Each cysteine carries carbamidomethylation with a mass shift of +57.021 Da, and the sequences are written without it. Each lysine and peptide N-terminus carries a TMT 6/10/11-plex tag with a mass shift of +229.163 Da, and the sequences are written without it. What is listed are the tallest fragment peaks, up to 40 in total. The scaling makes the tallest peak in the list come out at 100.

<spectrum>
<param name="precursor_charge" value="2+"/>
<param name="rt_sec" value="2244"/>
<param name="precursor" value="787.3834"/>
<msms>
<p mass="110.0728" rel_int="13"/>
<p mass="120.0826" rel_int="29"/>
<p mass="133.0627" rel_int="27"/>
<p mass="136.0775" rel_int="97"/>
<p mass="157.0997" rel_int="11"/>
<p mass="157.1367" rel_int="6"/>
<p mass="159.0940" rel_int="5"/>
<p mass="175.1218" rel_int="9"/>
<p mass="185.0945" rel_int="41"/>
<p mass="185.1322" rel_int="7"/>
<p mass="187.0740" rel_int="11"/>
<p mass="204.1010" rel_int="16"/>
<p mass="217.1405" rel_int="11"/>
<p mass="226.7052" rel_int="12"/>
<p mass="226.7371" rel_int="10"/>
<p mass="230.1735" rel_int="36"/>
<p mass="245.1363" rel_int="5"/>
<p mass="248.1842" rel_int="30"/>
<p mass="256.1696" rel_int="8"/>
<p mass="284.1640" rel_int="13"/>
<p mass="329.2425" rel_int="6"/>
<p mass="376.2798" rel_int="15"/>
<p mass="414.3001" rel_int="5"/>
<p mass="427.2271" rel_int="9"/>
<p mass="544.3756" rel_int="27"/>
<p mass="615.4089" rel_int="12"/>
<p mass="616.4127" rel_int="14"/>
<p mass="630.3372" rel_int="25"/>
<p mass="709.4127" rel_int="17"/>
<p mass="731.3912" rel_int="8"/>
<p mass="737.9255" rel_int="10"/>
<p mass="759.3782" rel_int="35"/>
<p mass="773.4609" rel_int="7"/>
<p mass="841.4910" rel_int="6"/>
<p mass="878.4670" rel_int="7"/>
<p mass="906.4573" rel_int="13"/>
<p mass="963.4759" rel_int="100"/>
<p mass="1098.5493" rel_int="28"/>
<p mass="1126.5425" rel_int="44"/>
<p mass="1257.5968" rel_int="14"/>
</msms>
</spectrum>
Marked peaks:
133.0627,y1 +N
204.1010,y2 +A
329.2425,b1 +V
630.3372,b4 +GED
759.3782,b5 +E
906.4573,b6 +F
963.4759,b7 +G
1126.5425,b8 +Y
1257.5968,b9 +M
187.0740,y2-NH3
731.3912,a5
878.4670,a6
1098.5493,a8
157.1367,internal LA-CO
185.1322,internal LA
217.1405,internal ML-CO
245.1363,internal ML
120.0826,immonium F
136.0775,immonium Y
230.1735,cleaved tag
Candidate: VGEDEFGYMLAN (near certain)
Formula: C67[13C]4H105N14[15N]O23S
Theoretical neutral mass: 1572.7333 Da
Mass error: +12.0 ppm
Explained intensity: 66%
Bond coverage: 9 of 11
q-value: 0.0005
Cleavage: one end was not made by the enzyme
Order taken from the database: G2-D4

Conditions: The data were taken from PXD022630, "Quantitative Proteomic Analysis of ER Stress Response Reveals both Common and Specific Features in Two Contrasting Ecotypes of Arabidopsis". The sample originates from Arabidopsis thaliana. Sample conditions: material: whole seedlings. Proteins were subjected to digestion with trypsin. The instrument in this experiment was Q Exactive; ions were fragmented by HCD.